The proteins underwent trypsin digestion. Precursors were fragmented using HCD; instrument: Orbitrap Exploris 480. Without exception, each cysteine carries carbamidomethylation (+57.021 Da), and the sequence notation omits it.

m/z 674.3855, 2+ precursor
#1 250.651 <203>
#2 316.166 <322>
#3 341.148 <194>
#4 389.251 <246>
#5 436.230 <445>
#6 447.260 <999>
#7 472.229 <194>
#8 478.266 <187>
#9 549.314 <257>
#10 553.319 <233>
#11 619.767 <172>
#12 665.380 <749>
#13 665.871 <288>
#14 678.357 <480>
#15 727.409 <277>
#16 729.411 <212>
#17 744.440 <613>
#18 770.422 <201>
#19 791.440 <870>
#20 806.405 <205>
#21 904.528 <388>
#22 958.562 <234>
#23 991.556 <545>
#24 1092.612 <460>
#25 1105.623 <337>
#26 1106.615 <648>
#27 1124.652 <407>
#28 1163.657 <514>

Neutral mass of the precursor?
It is 1346.756 Da, since (m/z − 1.00728) × 2 gives that value.

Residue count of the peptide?
Its length is 13 residues.

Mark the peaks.
y4	436.230
y5	549.314
y6	678.357
y7	791.440
y8	904.528
y9	991.556
y10	1092.612
prec-18^2+	665.380
prec-17^2+	665.871

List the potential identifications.
1) ALATSLLELGFGR | almost certain, 99%